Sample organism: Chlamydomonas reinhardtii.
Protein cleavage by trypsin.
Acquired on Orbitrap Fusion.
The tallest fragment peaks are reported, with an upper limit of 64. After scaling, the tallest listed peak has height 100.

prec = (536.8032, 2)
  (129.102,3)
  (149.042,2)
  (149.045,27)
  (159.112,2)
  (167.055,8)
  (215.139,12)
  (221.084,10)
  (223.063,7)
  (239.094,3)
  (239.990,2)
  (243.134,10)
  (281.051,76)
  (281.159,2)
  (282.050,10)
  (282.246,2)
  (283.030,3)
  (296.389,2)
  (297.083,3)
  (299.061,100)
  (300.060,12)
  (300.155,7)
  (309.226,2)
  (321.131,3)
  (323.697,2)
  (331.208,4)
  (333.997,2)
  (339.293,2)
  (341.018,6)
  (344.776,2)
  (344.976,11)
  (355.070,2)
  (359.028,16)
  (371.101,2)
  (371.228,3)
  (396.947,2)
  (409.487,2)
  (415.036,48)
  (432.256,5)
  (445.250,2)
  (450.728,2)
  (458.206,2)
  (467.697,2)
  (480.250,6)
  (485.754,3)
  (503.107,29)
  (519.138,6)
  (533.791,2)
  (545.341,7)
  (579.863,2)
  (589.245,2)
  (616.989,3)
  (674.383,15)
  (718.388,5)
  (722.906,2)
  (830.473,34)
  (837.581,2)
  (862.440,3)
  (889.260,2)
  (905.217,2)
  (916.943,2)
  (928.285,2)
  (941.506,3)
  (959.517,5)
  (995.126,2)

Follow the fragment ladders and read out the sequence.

The neutral mass of the precursor (m/z 536.8032, 2+) is 1071.592 Da.

y series, C-terminal end first, starting from the mass of water plus a proton (19.018):
y 331.208: +312.190 = possibly R + R
y 432.256: +101.048 = T
y 545.341: +113.085 = L/I
y 674.383: +129.042 = E
y 830.473: +156.090 = a gap that fits R, or G + V (order open)
y 959.517: +129.044 = E
From the last y ion up to MH+: 113.08 = L/I

For the b series, read from the N-terminus and start from a proton (1.007):
b2 243.134: +242.127 = a gap that fits E + L/I, or K + N (order open)
b3 300.155: +57.021 = G

Between the cleavages of b 300.155 and y 674.383, by the precursor mass: 99.07 = V

Reading, N- to C-terminus: LEGVELT(312.190 Da) (unresolved stretches are given as masses). I and L are not distinguished.

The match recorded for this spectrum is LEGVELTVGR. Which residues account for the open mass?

312.190 = VGR (calculated 312.191)
The whole peptide comes to 1071.592 Da, against 1071.592 measured.

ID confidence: high
Ions assigned:
a2	215.139
b2	243.134
b3	300.155
y3	331.208
y4	432.256
y5	545.341
y6	674.383
y8	830.473
y9-H2O	941.506
y9	959.517